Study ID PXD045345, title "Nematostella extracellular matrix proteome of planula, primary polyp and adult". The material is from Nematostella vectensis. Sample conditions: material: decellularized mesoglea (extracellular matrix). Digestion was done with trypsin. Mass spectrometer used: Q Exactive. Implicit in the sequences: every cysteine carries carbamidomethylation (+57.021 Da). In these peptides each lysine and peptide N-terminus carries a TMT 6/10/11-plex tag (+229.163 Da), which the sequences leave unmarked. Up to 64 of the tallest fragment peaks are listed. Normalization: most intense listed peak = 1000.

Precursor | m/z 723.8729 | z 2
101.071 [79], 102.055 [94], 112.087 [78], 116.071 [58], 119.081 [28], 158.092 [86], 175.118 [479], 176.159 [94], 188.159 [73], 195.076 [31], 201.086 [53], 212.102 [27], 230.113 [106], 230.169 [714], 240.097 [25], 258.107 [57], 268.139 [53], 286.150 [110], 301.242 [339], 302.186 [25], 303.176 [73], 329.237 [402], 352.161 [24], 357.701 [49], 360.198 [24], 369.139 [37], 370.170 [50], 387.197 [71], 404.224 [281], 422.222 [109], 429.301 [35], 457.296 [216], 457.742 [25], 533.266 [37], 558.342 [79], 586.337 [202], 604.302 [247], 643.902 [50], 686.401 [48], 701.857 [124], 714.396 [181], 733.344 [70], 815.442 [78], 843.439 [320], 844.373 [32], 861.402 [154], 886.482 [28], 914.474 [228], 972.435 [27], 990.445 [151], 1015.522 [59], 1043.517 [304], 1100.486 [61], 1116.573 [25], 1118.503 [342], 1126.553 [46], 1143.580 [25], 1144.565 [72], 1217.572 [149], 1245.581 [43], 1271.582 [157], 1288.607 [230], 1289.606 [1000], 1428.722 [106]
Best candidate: VQEQEAETQR [0.99]
Intensity explained: 70%
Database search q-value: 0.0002
Species: Nematostella vectensis
Neutral mass: 1445.731 Da
Residues whose order the peaks leave open: none
Fragment assignments: imm(Q) 101.071, imm(E) 102.055, imm(R-NH3) 112.087, y1-NH3+ 158.092, y1+ 175.118, internal-EA 201.086, internal-TQ-H2O 212.102, internal-TQ 230.113, cleaved tag 230.169, internal-QE-H2O 240.097, internal-QE 258.107, y2-NH3+ 286.150, a1+ 301.242, y2+ 303.176, b1+ 329.237, y3-NH3+ 387.197, y3+ 404.224, a2+ 429.301, b2+ 457.296, y4+ 533.266, a3+ 558.342, b3+ 586.337, y5+ 604.302, a4+ 686.401, b4+ 714.396, y6+ 733.344, a5+ 815.442, b5+ 843.439, y7-NH3+ 844.373, y7+ 861.402, a6+ 886.482, b6+ 914.474, y8-H2O+ 972.435, y8+ 990.445, a7+ 1015.522, b7+ 1043.517, y9-H2O+ 1100.486, a8+ 1116.573, y9+ 1118.503, b8-H2O+ 1126.553, b8+ 1144.565